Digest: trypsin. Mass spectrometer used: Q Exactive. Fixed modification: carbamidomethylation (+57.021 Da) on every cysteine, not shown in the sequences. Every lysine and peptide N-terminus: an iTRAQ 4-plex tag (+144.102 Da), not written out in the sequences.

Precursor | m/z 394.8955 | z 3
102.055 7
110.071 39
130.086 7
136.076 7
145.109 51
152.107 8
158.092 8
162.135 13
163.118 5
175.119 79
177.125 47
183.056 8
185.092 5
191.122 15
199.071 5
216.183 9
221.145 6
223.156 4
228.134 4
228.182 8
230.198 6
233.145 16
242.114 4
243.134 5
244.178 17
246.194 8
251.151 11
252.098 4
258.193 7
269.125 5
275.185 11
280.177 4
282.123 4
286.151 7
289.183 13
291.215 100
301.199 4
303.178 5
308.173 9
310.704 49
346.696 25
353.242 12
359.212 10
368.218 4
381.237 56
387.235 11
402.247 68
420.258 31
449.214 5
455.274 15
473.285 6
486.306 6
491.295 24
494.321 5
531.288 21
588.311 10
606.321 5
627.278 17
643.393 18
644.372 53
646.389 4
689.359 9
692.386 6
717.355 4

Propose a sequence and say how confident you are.
VHLTENGLR (fairly high, 95%)

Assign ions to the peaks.
102.06: imm(E), 110.07: imm(H), 145.11: intact tag, 158.09: y1-NH3, 175.12: y1, 191.12: b2^2, 216.18: a1, 244.18: b1, 289.18: b4-H2O^2, 353.24: a2, 381.24: b2, 494.32: b3, 588.31: y5, 689.36: y6

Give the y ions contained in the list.
y1, y5 and y6.